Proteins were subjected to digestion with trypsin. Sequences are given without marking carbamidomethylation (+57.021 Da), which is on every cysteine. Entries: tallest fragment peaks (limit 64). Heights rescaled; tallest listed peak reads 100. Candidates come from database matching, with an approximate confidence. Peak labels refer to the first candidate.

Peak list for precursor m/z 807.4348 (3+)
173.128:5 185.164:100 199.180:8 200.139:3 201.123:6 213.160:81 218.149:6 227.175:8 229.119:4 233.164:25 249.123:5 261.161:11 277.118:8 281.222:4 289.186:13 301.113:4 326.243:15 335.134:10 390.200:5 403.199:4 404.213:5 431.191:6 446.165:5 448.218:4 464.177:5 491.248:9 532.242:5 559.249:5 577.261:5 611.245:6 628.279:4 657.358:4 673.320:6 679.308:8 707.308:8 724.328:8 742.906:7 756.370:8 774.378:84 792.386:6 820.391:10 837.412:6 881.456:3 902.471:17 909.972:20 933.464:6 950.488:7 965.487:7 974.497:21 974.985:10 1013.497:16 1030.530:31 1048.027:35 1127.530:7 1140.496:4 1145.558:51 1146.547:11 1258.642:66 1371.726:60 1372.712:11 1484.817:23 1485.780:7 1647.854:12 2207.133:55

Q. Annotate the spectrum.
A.
  218.149 y2
  289.186 y3
  404.213 y4
  491.248 y5
  774.378 y7
  902.471 y8
  1030.530 y9
  1145.558 y10
  1258.642 y11
  1371.726 y12
  1484.817 y13
  742.906 y13(2+)
  881.456 y15(2+)
  909.972 y16(2+)
  974.497 y17(2+)
  1048.027 y18(2+)
  213.160 b2
  326.243 b3
  200.139 y2-H2O
  201.123 y2-NH3
  756.370 y7-H2O
  1013.497 y9-NH3
  965.487 y17-H2O(2+)
  185.164 a2
  199.180 internal II-CO
  227.175 internal II
  229.119 internal LD
  233.164 internal IF-CO
  249.123 internal FE-CO
  261.161 internal IF
  277.118 internal FE
  301.113 internal EGN
  335.134 internal GNY
  390.200 internal IFE
  448.218 internal GNYL
  464.177 internal EGNY

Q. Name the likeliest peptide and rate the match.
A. VIIFEGNYLLLDQKPWSDAAK
Conf.: secure
Competing matches: none

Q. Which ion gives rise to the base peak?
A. The ion a2 gives the peak at m/z 185.164; it corresponds to the first 2 residues (VI), charge 1+, minus CO.

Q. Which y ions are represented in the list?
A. y2, y3, y4, y5, y7, y8, y9, y10, y11, y12, y13, y15, y16, y17 and y18.

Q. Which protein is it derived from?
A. Phosphoribulokinase/uridine kinase domain-containing protein (SMACR_05577, A0A8S8ZCX4), residues 155 to 175.